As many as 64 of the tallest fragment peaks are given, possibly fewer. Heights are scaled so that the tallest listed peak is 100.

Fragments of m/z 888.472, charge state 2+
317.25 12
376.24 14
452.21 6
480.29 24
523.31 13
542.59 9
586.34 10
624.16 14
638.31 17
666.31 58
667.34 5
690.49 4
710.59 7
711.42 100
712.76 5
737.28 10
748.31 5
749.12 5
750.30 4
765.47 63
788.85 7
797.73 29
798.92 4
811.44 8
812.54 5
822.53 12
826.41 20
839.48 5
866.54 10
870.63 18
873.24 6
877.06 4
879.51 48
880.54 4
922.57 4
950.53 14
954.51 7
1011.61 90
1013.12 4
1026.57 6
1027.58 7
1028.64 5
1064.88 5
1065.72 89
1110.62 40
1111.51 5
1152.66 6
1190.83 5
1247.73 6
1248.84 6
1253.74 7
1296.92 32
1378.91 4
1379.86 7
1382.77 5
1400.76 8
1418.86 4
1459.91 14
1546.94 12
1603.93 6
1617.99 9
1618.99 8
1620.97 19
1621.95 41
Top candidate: [+229.1629]-SYWVGQDSTFK[+229.1629]
Assignment confidence: 0.99
Lower-ranked matches: n/a
Calculated monoisotopic mass: 1774.9296 Da | Share of listed intensity explained: 71% | Cleavages seen: 10 of 10 | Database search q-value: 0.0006 | Source protein: Ribosomal protein L15 (PAPYR_7334, A0ABQ8UDB3) | Location: 116-126 | Protein's organism: Paratrimastix pyriformis | Measured neutral mass: 1774.929 Da
Matched peaks:
m/z 376.24: y1
m/z 523.31: y2
m/z 624.16: y3
m/z 711.42: y4
m/z 826.41: y5
m/z 954.51: y6
m/z 1011.61: y7
m/z 1110.62: y8
m/z 1296.92: y9
m/z 1459.91: y10
m/z 317.25: b1
m/z 480.29: b2
m/z 666.31: b3
m/z 765.47: b4
m/z 822.53: b5
m/z 950.53: b6
m/z 1065.72: b7
m/z 1152.66: b8
m/z 1253.74: b9
m/z 1400.76: b10
m/z 1382.77: b10-H2O
m/z 452.21: a2
m/z 638.31: a3
m/z 737.28: a4
m/z 922.57: a6
m/z 879.51: p-H2O²⁺
m/z 667.34: b3 isotope
m/z 1111.51: y8 isotope

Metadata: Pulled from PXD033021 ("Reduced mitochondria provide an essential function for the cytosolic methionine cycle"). The sample comes from Paratrimastix pyriformis. Sample conditions: material: cells; tmt channels: differential centrifugation subcellular fractions (LOPIT). The digest was prepared with trypsin. For these measurements the instrument was Orbitrap Fusion and fragmentation was done by CID. Fragment masses are of low resolution, good to about 0.5 m/z.